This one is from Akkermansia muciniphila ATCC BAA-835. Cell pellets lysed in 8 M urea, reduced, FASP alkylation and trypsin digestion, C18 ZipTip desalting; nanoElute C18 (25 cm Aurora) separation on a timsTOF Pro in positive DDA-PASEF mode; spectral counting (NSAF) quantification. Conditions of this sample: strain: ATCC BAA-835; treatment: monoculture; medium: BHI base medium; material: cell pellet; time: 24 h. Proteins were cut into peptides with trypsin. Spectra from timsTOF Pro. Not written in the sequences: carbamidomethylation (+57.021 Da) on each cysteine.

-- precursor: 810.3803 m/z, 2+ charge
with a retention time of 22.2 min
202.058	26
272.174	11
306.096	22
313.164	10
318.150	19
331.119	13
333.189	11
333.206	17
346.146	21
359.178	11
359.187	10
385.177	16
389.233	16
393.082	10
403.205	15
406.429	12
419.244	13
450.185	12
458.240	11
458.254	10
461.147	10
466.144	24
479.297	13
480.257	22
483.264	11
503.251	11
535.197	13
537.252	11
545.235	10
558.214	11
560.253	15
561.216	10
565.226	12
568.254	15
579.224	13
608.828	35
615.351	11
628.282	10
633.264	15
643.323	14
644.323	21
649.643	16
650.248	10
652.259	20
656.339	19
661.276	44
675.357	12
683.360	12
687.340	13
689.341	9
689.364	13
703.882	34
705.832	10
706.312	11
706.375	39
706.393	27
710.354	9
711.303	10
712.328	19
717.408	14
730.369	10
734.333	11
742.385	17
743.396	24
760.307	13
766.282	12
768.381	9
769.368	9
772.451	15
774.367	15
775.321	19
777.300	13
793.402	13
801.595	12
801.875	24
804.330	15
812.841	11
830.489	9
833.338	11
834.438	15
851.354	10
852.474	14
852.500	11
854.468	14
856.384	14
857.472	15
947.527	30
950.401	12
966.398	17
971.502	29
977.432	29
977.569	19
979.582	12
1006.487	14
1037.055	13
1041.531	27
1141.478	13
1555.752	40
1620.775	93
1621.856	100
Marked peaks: 333.189: y3; 480.257: y4; 643.323: y5; 742.385: y6; 1041.531: y9; 466.144: b4; 579.224: b5; 977.432: b9; 561.216: b5-H2O; 801.875: precursor-NH3^2
Proposed sequence: TM[+15.9949]CGLADLVYFSAR
Estimated confidence: very likely, 90%
Chemical formula: C70H110N18O22S2 | Error: -1.4 ppm | From protein: Tryptophanase (Amuc_1995, B2UP35) | Position in protein: 257-270 | Order not fixed by the main ion series: T1-G4, A6-L8, S12-R14